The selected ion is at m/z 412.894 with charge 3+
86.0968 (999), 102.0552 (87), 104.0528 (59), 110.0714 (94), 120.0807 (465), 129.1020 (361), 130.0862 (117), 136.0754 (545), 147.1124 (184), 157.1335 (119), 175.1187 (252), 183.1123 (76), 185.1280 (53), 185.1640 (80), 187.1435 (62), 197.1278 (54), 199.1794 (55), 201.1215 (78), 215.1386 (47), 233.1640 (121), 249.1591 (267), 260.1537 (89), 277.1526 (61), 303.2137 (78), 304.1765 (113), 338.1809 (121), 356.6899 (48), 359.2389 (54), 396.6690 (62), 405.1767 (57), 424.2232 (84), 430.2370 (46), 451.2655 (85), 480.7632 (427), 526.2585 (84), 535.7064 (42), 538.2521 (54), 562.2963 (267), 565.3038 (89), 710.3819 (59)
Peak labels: 175.12 y1+ +R, 260.15 y4++ +TSR, 424.22 y7++ +NVD, 480.76 y8++ +L, 562.30 y9++ +Y, 277.15 b2+ +LY, 249.16 a2+, 86.10 imm. L/I, 136.08 imm. Y
Assignment: LYLNVDTSRR [fair, 80%]

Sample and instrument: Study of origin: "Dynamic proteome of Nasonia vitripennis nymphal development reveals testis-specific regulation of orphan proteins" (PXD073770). Sample: Nasonia vitripennis. Protein digestion was performed with trypsin. The mass spectrometer was Q Exactive HF.